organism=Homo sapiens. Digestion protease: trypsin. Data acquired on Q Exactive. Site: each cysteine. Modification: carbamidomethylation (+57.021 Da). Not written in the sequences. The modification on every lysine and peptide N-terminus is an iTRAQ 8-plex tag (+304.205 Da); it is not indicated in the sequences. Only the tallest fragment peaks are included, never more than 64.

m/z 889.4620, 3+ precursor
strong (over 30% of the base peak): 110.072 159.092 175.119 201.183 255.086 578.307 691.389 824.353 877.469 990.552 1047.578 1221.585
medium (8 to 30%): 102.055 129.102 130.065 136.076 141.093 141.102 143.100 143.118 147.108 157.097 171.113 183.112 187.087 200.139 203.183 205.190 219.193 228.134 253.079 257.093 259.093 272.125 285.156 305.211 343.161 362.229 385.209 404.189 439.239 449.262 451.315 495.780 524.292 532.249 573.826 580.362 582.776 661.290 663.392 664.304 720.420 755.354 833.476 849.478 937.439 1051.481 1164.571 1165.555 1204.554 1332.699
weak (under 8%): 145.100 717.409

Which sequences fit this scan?
GSELWLGVDALGLNIYEQNDR [near certain, 99%]

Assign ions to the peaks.
102.055,immonium E
129.102,int GV-28
136.076,immonium Y
143.118,int LG-28
157.097,int GV
159.092,immonium W
171.113,int LG
175.119,y1
200.139,int LN-28
228.134,int LN
272.125,int GVD
285.156,int GLN
305.211,tag ion
343.161,int GVDA
362.229,b1
385.209,int LGVD
404.189,y3
449.262,b2
532.249,y4
578.307,b3
582.776,y9^2
661.290,y5
691.389,b4
824.353,y6
849.478,a5
877.469,b5
937.439,y7
990.552,b6
1047.578,b7
1051.481,y8
1164.571,y9
1204.554,y10-17
1221.585,y10
1332.699,b10

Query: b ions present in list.
b1, b2, b3, b4, b5, b6, b7 and b10.